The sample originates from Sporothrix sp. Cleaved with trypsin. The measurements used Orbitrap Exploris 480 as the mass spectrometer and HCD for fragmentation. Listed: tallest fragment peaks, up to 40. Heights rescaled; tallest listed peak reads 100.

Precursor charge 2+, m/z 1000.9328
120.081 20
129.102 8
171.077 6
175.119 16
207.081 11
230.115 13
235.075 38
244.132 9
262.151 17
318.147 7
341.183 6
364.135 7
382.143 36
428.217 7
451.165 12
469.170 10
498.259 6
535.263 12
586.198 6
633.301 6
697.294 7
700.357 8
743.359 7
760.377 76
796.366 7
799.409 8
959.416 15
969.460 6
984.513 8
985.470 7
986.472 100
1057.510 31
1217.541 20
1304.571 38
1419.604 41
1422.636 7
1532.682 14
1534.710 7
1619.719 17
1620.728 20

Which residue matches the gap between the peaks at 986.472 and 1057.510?
The gap is 71.038, which matches alanine (A), residue mass 71.037.

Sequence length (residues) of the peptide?
Length: 17 residues.

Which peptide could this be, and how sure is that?
M(+15.99)SFSLDSC(+57.02)APEPQC(+57.02)ISR 99%

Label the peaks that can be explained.
imm(F) at 120.081 | b2-CH4SO at 171.077 | y1 at 175.119 | a2 at 207.081 | b2 at 235.075 | y2 at 262.151 | b3-CH4SO at 318.147 | b3-H2O at 364.135 | b3 at 382.143 | b4-H2O at 451.165 | b4 at 469.170 | y4 at 535.263 | y6 at 760.377 | y8 at 986.472 | y9 at 1057.510 | y10 at 1217.541 | y11 at 1304.571 | y12 at 1419.604 | y13 at 1532.682 | y14 at 1619.719 | y14 M+1 at 1620.728

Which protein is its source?
Crh-like protein (UTR2, A0ABP0D1X2, Sporothrix eucalyptigena), residues 59 to 75.

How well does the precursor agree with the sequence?
With a calculated m/z of 1000.9292, the error comes to +3.6 ppm.